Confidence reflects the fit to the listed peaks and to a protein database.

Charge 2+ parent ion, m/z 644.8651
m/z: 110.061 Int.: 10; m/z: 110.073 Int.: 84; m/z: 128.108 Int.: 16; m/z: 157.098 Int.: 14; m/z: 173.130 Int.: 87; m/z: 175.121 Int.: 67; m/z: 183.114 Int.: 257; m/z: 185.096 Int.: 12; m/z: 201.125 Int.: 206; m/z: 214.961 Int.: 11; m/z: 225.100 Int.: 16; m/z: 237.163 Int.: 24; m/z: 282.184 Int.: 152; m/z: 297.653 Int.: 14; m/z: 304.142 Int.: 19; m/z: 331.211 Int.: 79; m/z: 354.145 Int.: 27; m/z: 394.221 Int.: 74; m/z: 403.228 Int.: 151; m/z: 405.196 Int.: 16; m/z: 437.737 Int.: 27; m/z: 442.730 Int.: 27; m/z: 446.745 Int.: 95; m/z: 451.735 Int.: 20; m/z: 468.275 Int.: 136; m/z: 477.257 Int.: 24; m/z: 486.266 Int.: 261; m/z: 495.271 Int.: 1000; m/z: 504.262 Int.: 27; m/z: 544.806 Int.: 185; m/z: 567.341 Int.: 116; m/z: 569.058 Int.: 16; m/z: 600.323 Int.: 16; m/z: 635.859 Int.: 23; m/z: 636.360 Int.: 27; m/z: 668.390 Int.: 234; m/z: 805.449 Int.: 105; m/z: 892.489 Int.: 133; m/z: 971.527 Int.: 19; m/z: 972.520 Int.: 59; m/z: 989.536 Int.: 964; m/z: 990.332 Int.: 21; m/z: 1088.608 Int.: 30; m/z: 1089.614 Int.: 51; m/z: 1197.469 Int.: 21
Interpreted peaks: 175.121 y1, 331.211 y3, 468.275 y4, 567.341 y5, 668.390 y6, 805.449 y7, 403.228 y7^2, 892.489 y8, 446.745 y8^2, 989.536 y9, 495.271 y9^2, 1088.608 y10, 544.806 y10^2, 201.125 b2, 394.221 y7-H2O^2, 437.737 y8-H2O^2, 971.527 y9-H2O, 486.266 y9-H2O^2, 183.114 b2-H2O, 282.184 b3-H2O, 173.130 a2, 635.859 p-H2O^2, 157.098 int GV, 185.096 int PS, 225.100 int SH, 110.073 immonium H, 636.360 p-H2O^2 iso1
Candidate: VTVPSHTVHGVR
Match probability: 0.99
Also possible: none close
Monoisotopic mass: 1287.7048 Da
Precursor mass error: +8.4 ppm
Explained intensity: 92%
From protein: HEPACAM family member 2 (HEPACAM2, A8MVW5)
Protein positions: 34-45
Taxon: Homo sapiens
Measured neutral mass: 1287.716 Da
Residues whose order the peaks leave open: V1-T2, G10-V11

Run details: The sample comes from Homo sapiens. Protease for the digest: trypsin. Fragmentation technique: HCD.